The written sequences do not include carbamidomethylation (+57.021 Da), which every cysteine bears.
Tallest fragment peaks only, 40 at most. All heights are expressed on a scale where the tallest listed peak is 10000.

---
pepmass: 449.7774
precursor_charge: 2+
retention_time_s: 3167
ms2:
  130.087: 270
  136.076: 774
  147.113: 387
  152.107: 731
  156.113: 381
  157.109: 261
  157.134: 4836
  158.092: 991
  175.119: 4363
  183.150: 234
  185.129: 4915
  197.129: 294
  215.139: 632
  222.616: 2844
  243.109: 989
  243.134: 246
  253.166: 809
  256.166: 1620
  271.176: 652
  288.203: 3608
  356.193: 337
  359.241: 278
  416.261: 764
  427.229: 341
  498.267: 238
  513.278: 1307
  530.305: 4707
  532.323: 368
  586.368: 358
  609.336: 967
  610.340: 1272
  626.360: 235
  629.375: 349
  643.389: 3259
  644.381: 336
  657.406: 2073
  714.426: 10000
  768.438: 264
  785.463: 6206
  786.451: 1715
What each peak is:
m/z 175.12: y1 +R
m/z 288.20: y2 +L
m/z 416.26: y3 +Q
m/z 530.31: y4 +N
m/z 643.39: y5 +L
m/z 714.43: y6 +A
m/z 785.46: y7 +A
m/z 185.13: b2 +LA
m/z 256.17: b3 +A
m/z 157.11: y1-H2O
m/z 158.09: y1-NH3
m/z 271.18: y2-NH3
m/z 513.28: y4-NH3
m/z 626.36: y5-NH3
m/z 768.44: y7-NH3
m/z 157.13: a2
m/z 243.11: internal NQ
m/z 356.19: internal LNQ
m/z 427.23: internal ALNQ
Top candidate: LAALNQLR (confidence 0.99)
Mods: none; Monoisotopic mass: 897.5396 Da; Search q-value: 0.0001; Taxon: Cajanus cajan; Measured neutral mass: 897.540 Da; Order not shown by the fragments: none

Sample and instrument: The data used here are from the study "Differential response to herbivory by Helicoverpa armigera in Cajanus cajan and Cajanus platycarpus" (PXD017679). The analysed material came from Cajanus cajan. Experimental condition: material: leaf. Digestion enzyme: trypsin. Data were collected on Q Exactive HF.